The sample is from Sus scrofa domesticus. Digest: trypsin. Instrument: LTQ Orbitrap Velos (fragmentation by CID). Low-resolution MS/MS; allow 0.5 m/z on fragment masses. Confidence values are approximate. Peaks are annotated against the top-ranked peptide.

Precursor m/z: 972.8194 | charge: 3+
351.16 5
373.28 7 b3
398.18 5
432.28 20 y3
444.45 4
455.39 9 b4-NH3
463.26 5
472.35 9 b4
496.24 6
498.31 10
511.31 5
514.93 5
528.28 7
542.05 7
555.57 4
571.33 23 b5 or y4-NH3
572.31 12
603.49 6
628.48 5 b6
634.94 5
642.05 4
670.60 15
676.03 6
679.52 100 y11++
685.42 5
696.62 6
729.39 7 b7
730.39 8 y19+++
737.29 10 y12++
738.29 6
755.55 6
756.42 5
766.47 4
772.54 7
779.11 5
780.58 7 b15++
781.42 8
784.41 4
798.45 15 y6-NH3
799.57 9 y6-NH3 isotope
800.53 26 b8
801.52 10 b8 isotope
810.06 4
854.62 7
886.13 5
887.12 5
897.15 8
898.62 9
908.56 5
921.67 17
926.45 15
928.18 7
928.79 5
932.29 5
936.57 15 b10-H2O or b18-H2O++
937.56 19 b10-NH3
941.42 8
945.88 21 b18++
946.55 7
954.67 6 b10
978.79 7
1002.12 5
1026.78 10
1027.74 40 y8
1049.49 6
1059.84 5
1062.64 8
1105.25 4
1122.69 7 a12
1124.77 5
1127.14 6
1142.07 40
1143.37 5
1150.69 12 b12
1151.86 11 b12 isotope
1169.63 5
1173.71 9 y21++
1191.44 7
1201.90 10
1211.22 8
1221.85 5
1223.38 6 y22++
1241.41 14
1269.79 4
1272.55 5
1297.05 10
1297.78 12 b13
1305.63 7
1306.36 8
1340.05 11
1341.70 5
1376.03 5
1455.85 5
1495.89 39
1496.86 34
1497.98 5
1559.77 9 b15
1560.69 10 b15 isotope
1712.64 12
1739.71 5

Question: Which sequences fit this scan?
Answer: SREVVGTAPGPVFM[Oxidation]DSENLVQVRPC[Carbamidomethyl]R
Est. probability: 99%

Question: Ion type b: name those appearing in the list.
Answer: b3, b4, b6, b7, b8, b10, b12, b13, b15 and b18.

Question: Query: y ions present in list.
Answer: y3, y8, y11, y12, y19, y21 and y22.

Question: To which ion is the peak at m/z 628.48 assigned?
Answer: At m/z 628.48 the ion is b6, which denotes the first 6 residues (SREVVG), charge 1+.

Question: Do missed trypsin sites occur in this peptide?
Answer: The chain stayed uncut after R2, which makes 1.